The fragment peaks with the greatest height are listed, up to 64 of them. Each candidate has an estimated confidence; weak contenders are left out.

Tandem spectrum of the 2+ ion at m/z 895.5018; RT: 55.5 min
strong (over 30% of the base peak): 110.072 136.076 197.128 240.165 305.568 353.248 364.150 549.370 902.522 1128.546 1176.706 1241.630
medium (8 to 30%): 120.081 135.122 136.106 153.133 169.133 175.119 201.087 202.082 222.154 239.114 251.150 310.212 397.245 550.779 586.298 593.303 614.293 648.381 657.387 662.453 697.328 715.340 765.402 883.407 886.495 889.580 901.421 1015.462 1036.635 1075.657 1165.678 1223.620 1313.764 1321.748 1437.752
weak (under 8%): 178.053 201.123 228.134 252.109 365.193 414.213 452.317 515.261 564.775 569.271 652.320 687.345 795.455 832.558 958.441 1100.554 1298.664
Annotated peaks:
Imm-H: 110.072
y1-H2O: 135.122
Imm-Y: 136.076
y1-NH3: 136.106
y1: 153.133
PV-CO internal: 169.133
PV internal: 197.128
b2: 201.087
IS internal: 201.123
y2-H2O: 222.154
GGL internal: 228.134
HT internal: 239.114
y2: 240.165
LH internal: 251.150
LPV internal: 310.212
y3: 353.248
b3: 364.150
PVIS internal: 397.245
YLH internal: 414.213
y4: 452.317
YLHT internal: 515.261
y5: 549.370
b10++: 564.775
a5: 586.298
b5: 614.293
y12-H2O++: 648.381
y12++: 657.387
y6: 662.453
a6: 687.345
b6-H2O: 697.328
b6: 715.340
y14++: 795.455
y8: 832.558
b7-H2O: 883.407
precursor-H2O++: 886.495
y9: 889.580
b7: 901.421
b8: 958.441
b9: 1015.462
y10: 1075.657
a10: 1100.554
b10: 1128.546
y11: 1176.706
b11-H2O: 1223.620
b11: 1241.630
y12: 1313.764
b13: 1437.752
Ranked matches: {"AEYLHTWGGLLPVISK[Label:13C(6)]": "99%"}
Mods: a heavy SILAC label on K16 | Share of listed intensity explained: 83% | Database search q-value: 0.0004 | Taxon: Mus musculus | Residues whose order the peaks leave open: A1-E2

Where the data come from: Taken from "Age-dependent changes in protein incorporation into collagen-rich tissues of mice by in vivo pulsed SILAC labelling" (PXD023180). Species: Mus musculus. Experimental condition: treatment: pulsed SILAC heavy lysine diet. The proteins underwent trypsin digestion. Fragmentation: HCD.